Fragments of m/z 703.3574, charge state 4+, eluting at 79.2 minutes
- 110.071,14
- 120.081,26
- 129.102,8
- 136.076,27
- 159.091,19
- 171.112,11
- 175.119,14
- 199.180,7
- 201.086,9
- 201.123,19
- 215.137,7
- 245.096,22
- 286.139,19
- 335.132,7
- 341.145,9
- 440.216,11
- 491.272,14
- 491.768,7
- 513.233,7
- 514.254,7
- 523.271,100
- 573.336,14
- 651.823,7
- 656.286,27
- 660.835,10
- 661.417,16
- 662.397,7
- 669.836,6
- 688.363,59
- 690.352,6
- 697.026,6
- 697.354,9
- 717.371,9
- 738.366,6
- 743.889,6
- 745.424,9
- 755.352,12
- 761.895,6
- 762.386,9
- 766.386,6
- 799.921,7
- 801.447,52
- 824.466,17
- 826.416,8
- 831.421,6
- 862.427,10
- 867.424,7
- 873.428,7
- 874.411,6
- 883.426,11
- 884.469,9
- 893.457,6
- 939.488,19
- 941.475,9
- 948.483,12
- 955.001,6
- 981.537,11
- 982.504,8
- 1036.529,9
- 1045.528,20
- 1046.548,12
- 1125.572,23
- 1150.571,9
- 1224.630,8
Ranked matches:
- LGDPAEFAHLVTSLAENPM[Oxidation]IN[Deamidated]GEVIR: strong, 90%
Modified residues: oxidation on M19 and deamidation on N21
Chemical formula: C123H196N32O41S
Monoisotopic mass: 2809.3956 Da
Error: +1.7 ppm
Intensity explained: 55%
Cleavages seen: 12 of 25
Precursor neutral mass: 2809.400 Da
Residues whose order the peaks leave open: L1-G2, P4-V11, T12-S13, L14-A15, G22-I25
Peak labels:
* 110.071 = H immonium
* 120.081 = F immonium
* 171.112 = b2
* 175.119 = y1
* 201.086 = internal AE
* 201.123 = internal VT
* 245.096 = internal PM[Oxidation]
* 286.139 = b3
* 341.145 = internal ENP
* 491.272 = y9-CH4SO++
* 523.271 = y9++
* 573.336 = y5
* 660.835 = b13-H2O++
* 669.836 = b13++
* 688.363 = y6
* 717.371 = b14-H2O++
* 761.895 = b15++
* 801.447 = y7
* 826.416 = b16++
* 883.426 = b17++
* 948.483 = y8
* 981.537 = y9-CH4SO
* 1045.528 = y9
* 1150.571 = b11

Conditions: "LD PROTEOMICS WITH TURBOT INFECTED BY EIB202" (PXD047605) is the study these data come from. Derived from Scophthalmus maximus. Sample details: material: liver lipid droplets; time: 48 hours post-injection; treatment: PBS injection (control). The digesting enzyme was trypsin. Mass spectrometer: Q Exactive HF. Fragmentation method: HCD.